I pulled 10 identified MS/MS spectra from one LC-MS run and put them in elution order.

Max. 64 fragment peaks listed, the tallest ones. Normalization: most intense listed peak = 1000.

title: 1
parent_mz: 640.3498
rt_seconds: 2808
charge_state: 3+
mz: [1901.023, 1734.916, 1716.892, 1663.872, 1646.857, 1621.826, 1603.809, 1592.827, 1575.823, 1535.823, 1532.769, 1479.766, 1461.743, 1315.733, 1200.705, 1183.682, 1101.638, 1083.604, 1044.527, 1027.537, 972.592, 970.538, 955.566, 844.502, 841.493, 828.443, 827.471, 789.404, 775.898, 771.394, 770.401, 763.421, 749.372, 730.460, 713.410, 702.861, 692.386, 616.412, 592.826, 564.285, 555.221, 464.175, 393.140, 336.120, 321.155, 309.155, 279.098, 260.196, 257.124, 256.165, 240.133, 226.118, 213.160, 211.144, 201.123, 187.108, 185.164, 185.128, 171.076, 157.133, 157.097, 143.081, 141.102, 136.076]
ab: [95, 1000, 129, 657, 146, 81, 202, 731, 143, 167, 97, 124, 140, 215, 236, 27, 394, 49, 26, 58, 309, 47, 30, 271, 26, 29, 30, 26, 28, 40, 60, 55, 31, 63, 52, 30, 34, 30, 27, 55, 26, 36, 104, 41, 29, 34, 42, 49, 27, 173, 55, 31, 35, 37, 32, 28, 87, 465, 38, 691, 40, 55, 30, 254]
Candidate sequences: {"ALAAGGYDVEKNNSRIKL": "secure, 99%"}
Interpreted peaks:
136.076,immonium Y
143.081,int(AA)
157.133,a(2)
185.128,b(2)
256.165,b(3)
257.124,int(AAGG)
260.196,y(2)
279.098,int(YD)
336.120,int(GYD)
393.140,int(GGYD)
616.412,y(5)
730.460,y(6)
827.471,y(7)-NH3
844.502,y(7)
955.566,y(8)-NH3
972.592,y(8)
1101.638,y(9)
1183.682,y(10)-NH3
1200.705,y(10)
1315.733,y(11)
1535.823,y(13)
1575.823,y(14)-NH3
1592.827,y(14)
1646.857,y(15)-NH3
1663.872,y(15)
1716.892,y(16)-H2O
1734.916,y(16)

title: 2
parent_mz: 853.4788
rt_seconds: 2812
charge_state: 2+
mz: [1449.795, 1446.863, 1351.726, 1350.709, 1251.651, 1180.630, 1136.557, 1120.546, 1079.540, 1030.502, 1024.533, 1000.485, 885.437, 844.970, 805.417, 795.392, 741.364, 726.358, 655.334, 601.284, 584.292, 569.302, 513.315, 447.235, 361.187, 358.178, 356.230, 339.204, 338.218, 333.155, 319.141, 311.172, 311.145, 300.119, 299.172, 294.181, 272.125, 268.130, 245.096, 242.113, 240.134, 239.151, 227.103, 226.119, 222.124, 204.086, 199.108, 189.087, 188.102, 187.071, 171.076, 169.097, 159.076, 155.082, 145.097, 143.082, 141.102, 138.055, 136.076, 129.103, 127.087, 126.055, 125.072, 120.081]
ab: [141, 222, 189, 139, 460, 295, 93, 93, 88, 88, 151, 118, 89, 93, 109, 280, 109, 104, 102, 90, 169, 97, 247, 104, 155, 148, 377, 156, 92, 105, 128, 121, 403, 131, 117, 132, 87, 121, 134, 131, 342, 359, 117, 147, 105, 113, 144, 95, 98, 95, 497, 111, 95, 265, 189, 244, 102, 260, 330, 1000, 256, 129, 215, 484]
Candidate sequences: {"QKVVAGVANALAHKYH": "secure, 99%"}
Interpreted peaks:
136.076,immonium Y
239.151,b(2)-H2O
240.134,b(2)-NH3
299.172,int(NAL)
319.141,y(2)
338.218,b(3)-H2O
339.204,b(3)-NH3
356.230,b(3)
447.235,y(3)
584.292,y(4)
655.334,y(5)
844.970,prec-NH3^2
1024.533,y(9)
1180.630,y(11)
1251.651,y(12)
1350.709,y(13)
1449.795,y(14)

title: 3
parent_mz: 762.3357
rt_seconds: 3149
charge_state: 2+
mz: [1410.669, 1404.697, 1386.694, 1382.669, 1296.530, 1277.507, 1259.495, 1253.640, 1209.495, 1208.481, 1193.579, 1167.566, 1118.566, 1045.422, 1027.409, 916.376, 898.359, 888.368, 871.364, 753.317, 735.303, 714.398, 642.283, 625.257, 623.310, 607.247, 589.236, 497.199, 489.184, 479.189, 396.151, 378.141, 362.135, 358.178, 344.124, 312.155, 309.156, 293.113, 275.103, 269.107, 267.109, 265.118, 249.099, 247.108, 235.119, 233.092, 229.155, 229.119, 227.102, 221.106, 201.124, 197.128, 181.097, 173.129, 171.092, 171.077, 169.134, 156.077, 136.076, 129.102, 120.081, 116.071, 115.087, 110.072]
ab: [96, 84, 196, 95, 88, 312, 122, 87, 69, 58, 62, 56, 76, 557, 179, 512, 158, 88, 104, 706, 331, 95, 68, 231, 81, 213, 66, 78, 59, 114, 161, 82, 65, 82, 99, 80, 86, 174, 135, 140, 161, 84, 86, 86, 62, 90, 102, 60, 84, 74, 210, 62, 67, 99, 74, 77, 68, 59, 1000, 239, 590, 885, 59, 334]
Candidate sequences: {"EHETQQYEYSLP": "secure, 99%"}
Interpreted peaks:
110.072,immonium H
116.071,y(1)
136.076,immonium Y
173.129,int(SL-CO)
201.124,int(SL)
229.155,y(2)
249.099,b(2)-H2O
265.118,int(YE-CO)
267.109,b(2)
275.103,int(YE-H2O)
293.113,int(YE)
378.141,b(3)-H2O
396.151,b(3)
479.189,b(4)-H2O
497.199,b(4)
607.247,b(5)-H2O
625.257,b(5)
735.303,b(6)-H2O
753.317,b(6)
916.376,b(7)
1027.409,b(8)-H2O
1045.422,b(8)
1208.481,b(9)
1277.507,b(10)-H2O

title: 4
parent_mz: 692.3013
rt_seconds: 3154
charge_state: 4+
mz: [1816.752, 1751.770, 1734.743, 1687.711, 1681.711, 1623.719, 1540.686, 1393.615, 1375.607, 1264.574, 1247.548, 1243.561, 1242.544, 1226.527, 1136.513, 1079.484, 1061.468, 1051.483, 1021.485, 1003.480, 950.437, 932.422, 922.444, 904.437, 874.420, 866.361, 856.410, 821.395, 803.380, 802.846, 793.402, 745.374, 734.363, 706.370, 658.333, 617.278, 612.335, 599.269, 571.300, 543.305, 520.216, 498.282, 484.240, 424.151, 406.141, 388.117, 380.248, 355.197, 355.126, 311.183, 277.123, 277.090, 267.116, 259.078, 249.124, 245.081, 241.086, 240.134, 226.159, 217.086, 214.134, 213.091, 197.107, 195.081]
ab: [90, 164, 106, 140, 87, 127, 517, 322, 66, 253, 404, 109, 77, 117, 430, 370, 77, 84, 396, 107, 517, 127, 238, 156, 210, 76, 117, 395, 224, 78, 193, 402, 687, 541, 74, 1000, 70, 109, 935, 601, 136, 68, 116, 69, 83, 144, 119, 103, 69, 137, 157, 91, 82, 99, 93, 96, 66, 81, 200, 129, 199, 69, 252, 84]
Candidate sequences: {"GRPPYYSEEM(+15.99)FEQDFEKPKEED": "secure, 99%"}
Interpreted peaks:
245.081,y(2)-H2O
311.183,b(3)
355.197,int(EKP)
484.240,int(PKEE)
543.305,a(5)
571.300,b(5)
599.269,y(5)-H2O
617.278,y(5)
706.370,a(6)
734.363,b(6)
745.374,y(6)
793.402,a(7)
803.380,b(7)-H2O
821.395,b(7)
856.410,y(7)-H2O
874.420,y(7)
922.444,a(8)
932.422,b(8)-H2O
950.437,b(8)
1003.480,y(8)-H2O
1021.485,y(8)
1051.483,a(9)
1061.468,b(9)-H2O
1079.484,b(9)
1136.513,y(9)
1226.527,b(10)
1243.561,b(20)-H2O^2
1247.548,y(10)-NH3
1264.574,y(10)
1375.607,y(11)-H2O
1393.615,y(11)
1540.686,y(12)
1623.719,y(13)-CH4SO
1681.711,b(14)-CH4SO
1687.711,y(13)
1816.752,y(14)

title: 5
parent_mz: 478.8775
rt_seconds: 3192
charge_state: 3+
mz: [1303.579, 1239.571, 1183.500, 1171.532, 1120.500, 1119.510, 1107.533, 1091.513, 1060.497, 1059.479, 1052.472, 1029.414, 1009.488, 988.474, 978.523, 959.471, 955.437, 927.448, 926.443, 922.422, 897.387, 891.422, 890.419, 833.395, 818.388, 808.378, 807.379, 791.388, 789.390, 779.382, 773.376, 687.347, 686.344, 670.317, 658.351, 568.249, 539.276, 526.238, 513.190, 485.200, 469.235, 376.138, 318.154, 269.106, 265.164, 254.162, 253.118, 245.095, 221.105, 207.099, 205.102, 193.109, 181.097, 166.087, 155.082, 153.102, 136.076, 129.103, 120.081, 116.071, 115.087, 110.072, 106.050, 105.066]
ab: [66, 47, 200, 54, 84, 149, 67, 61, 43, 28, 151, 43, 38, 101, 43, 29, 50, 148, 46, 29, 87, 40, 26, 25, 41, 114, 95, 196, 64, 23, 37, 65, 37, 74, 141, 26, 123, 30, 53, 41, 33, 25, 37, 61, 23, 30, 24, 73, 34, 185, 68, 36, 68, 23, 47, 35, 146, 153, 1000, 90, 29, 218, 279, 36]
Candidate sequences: {"M(+15.99)PMHMPRMPGFS": "probable, 85%", "MPM(+15.99)HMPRMPGFS": "outside chance, 10%"}
Interpreted peaks (top candidate):
106.050,y(1)
110.072,immonium H
120.081,immonium F
181.097,b(2)-CH4SO
245.095,b(2)
253.118,y(2)
376.138,b(3)
485.200,a(4)
513.190,b(4)
539.276,int(PRMPG)
686.344,int(PRMPGF)
773.376,y(7)-H2O
791.388,y(7)
833.395,b(7)-CH4SO
897.387,b(7)
922.422,y(8)
1059.479,y(9)

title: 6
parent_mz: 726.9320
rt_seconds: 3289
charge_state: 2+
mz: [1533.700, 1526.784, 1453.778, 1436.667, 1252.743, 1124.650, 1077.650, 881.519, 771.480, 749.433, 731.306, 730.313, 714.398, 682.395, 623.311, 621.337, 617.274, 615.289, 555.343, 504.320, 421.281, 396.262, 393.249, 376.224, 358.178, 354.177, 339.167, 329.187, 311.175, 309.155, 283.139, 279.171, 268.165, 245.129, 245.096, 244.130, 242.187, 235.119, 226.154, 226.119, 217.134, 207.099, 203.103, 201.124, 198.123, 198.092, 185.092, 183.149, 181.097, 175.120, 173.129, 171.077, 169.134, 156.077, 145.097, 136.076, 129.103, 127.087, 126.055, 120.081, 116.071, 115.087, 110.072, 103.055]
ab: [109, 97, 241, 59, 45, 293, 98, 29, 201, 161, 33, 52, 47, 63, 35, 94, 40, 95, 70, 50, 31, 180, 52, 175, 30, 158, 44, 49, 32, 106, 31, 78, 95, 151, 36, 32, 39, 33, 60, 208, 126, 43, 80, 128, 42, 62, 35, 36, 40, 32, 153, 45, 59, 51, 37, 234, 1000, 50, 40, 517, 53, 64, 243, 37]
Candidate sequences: {"SLKPQQPGLKPFL": "secure, 99%"}
Interpreted peaks:
120.081,immonium F
173.129,a(2)
201.124,b(2)
268.165,int(PGL)
279.171,y(2)
283.139,int(QPG)
354.177,int(PQQ)
376.224,y(3)
396.262,int(PGLK)
504.320,y(4)
621.337,int(PQQPGL)
682.395,b(6)
771.480,y(7)
1077.650,b(10)
1124.650,y(10)
1252.743,y(11)

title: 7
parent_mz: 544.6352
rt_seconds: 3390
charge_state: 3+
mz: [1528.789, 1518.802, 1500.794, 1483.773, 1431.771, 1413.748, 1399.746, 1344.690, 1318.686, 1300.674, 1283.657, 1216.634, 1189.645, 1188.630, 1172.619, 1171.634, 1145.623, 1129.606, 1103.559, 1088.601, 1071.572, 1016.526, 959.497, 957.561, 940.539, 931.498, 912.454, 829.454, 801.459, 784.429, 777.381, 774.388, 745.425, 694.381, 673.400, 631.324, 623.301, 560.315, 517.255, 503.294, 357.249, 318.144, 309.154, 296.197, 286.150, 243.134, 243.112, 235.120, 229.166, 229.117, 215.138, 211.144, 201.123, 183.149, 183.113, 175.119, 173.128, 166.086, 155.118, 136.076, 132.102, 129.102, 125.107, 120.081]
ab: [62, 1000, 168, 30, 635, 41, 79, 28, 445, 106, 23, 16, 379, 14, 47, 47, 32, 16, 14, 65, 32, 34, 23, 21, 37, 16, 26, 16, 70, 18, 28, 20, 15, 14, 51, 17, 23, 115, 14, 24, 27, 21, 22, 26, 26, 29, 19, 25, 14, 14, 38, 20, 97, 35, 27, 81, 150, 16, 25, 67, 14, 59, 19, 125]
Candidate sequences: {"LSLETMRQLGSLQR": "secure, 99%"}
Interpreted peaks:
173.128,a(2)
175.119,y(1)
183.113,b(2)-H2O
201.123,b(2)
215.138,int(LE-CO)
243.134,int(LE)
286.150,y(2)-NH3
296.197,b(3)-H2O
503.294,y(4)
517.255,int(TMRQ)
560.315,y(5)
673.400,y(6)
784.429,y(7)-NH3
801.459,y(7)
931.498,a(8)
940.539,y(8)-NH3
957.561,y(8)
959.497,b(8)
1071.572,y(9)-NH3
1088.601,y(9)
1129.606,b(10)
1171.634,y(10)-H2O
1172.619,y(10)-NH3
1189.645,y(10)
1216.634,b(11)
1300.674,y(11)-H2O
1318.686,y(11)
1431.771,y(12)
1500.794,y(13)-H2O
1518.802,y(13)

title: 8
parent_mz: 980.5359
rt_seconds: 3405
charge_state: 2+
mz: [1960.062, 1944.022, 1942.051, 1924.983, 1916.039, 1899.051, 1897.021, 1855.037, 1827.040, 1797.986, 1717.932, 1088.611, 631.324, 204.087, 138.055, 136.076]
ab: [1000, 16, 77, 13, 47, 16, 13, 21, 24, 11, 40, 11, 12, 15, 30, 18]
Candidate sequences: {"LETMRQLGSLQRLNTLS": "probable, 90%"}
Interpreted peaks:
631.324,b(5)
1088.611,y(10)
1717.932,y(15)
1855.037,b(16)
1960.062,prec

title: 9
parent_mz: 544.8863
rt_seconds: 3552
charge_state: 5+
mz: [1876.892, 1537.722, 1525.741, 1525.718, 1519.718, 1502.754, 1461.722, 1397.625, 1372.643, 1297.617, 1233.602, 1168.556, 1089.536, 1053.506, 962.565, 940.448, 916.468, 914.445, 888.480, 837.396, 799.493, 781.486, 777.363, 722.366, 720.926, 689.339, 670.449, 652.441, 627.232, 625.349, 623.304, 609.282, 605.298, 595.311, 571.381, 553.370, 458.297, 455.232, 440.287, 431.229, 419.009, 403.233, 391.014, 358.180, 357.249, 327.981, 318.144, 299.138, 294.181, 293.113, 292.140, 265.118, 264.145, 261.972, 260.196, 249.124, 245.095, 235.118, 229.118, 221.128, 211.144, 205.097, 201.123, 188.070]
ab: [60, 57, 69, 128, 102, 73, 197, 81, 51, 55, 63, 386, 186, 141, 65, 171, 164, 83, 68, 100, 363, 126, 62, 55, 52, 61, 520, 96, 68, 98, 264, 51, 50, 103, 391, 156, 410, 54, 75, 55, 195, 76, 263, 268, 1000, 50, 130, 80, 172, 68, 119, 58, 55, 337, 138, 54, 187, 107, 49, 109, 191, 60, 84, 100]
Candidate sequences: {"M(+15.99)PLPPHPGHPGYINFSYEVLTPLK": "secure, 99%"}
Interpreted peaks:
201.123,int(EV-CO)
211.144,int(PL)
229.118,int(EV)
235.118,int(PH)
245.095,b(2)
260.196,y(2)
265.118,int(YE-CO)
292.140,int(HPG)
293.113,int(YE)
294.181,b(3)-CH4SO
318.144,int(PGY)
357.249,y(3)
358.180,b(3)
431.229,int(PGYI)
440.287,y(4)-H2O
455.232,b(4)
458.297,y(4)
553.370,y(5)-H2O
571.381,y(5)
623.304,int(PPHPGH)
625.349,b(6)-CH4SO
652.441,y(6)-H2O
670.449,y(6)
689.339,b(6)
781.486,y(7)-H2O
799.493,y(7)
1297.617,b(12)

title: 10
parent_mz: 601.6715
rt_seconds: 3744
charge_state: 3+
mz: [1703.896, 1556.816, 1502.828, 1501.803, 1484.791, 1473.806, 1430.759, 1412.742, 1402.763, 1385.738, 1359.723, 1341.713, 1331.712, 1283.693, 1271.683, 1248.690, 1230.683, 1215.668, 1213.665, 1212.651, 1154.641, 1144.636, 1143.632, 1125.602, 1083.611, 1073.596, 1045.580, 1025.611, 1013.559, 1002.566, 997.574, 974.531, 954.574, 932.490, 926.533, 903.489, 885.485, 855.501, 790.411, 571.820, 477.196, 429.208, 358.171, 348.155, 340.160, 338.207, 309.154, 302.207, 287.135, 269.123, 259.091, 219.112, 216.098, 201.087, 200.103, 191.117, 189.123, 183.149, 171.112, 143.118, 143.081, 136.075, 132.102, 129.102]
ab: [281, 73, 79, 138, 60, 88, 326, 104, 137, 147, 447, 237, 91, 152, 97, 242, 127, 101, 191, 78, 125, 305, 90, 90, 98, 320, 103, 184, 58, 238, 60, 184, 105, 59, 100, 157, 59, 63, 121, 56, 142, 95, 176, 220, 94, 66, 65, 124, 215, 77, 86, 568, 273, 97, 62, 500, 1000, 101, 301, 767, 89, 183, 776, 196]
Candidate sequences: {"FAEEGKKLVAASQAALGL": "secure, 99%"}
Interpreted peaks:
132.102,y(1)
143.081,int(AA)
171.112,y(2)-H2O
189.123,y(2)
191.117,a(2)
200.103,int(QA)
201.087,int(AE)
216.098,int(SQ)
219.112,b(2)
259.091,int(EE)
269.123,int(ASQ-H2O)
287.135,int(ASQ)
302.207,y(3)
348.155,b(3)
358.171,int(AASQ)
477.196,b(4)
790.411,b(7)
885.485,b(8)-H2O
903.489,b(8)
1002.566,b(9)
1073.596,b(10)
1144.636,b(11)
1213.665,b(12)-H2O
1341.713,b(13)-H2O
1359.723,b(13)
1402.763,a(14)
1412.742,b(14)-H2O
1430.759,b(14)
1473.806,a(15)
1501.803,b(15)

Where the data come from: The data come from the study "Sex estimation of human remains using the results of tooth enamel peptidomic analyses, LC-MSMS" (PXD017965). Source organism: Homo sapiens. Experimental condition: material: tooth enamel (archaeological remains). Note that the peptides were measured with no protease digestion. Tandem mass spectra were obtained on Q Exactive.